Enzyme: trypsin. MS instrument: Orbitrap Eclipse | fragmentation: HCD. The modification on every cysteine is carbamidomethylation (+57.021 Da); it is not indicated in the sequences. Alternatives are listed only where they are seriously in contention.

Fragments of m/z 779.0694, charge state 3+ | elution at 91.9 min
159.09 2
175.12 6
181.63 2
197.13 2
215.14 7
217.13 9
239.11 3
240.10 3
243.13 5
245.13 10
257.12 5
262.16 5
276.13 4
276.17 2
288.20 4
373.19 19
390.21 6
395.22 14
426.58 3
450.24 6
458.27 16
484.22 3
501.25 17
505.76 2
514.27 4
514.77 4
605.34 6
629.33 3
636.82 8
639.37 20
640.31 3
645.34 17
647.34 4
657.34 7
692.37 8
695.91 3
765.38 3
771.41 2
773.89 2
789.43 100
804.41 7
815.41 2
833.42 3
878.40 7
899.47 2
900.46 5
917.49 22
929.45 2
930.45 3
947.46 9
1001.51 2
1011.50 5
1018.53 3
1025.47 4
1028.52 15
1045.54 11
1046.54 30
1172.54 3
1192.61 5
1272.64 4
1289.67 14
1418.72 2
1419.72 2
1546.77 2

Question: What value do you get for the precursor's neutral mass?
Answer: In daltons, 2334.186, from (m/z − 1.00728) × 3.

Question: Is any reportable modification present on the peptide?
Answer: No, there is none to report.

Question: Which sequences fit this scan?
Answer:
1) ELFKEWNVPFQQPSFPSVR	almost certain, 99%

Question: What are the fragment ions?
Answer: 159.09 -> immonium W; 175.12 -> y1; 197.13 -> internal VP; 215.14 -> a2; 217.13 -> internal PF-CO; 243.13 -> b2; 245.13 -> internal PF; 257.12 -> internal QQ; 276.13 -> internal FQ; 276.17 -> internal FK; 373.19 -> internal PFQ; 395.22 -> y7^2; 450.24 -> y8-H2O^2; 458.27 -> y4; 501.25 -> internal PFQQ; 514.27 -> y9-H2O^2; 514.77 -> b8-H2O^2; 605.34 -> y5; 629.33 -> b5-H2O; 636.82 -> b10-H2O^2; 645.34 -> y11^2; 647.34 -> b5; 692.37 -> y6; 771.41 -> y7-H2O; 773.89 -> b12^2; 789.43 -> y7; 815.41 -> b6-H2O; 833.42 -> b6; 899.47 -> y8-H2O; 900.46 -> y8-NH3; 917.49 -> y8; 929.45 -> b7-H2O; 947.46 -> b7; 1018.53 -> a8; 1028.52 -> b8-H2O; 1045.54 -> y9; 1046.54 -> b8; 1192.61 -> y10; 1272.64 -> b10-H2O; 1289.67 -> y11; 1418.72 -> b11; 1419.72 -> b11 13C; 1546.77 -> b12